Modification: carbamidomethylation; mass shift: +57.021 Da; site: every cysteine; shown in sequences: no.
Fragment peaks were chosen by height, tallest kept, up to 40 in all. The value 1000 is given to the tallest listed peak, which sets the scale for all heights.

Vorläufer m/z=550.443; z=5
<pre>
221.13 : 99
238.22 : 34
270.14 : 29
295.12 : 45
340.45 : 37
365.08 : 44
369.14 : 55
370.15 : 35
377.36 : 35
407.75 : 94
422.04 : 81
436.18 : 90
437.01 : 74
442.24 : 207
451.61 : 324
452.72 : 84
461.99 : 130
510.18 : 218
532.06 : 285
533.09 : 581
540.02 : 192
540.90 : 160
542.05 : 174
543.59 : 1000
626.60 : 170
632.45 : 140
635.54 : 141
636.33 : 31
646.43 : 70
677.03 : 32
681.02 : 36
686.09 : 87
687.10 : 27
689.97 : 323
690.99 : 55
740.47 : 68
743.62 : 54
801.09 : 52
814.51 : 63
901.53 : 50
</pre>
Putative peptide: KYDEITHPPSTTDDEN[Deamidated]GDKNDNGGK, probability 45%; or KYDEITHPPSTTDDENGDKNDN[Deamidated]GGK, probability 10%
The fragments leave the site open.
Neutral mass: 2747.179 Da
Marked peaks for the leading candidate: 689.97 -> y13^2+, 510.18 -> y10^2+, 635.54 -> b11^2+, 632.45 -> y12^2+, 686.09 -> b12^2+, 422.04 -> y12^3+, 740.47 -> y14^2+, 743.62 -> b13^2+, 801.09 -> b14^2+

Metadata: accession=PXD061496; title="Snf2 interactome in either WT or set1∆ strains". The sample was prepared from Saccharomyces cerevisiae. Experimental condition: material: Snf2-GFP affinity purification; extract: GFP nanobody pull-down, in-gel trypsin digest. Proteins were digested with trypsin. Acquired on Orbitrap Fusion. Fragment masses are of low resolution, good to about 0.5 m/z.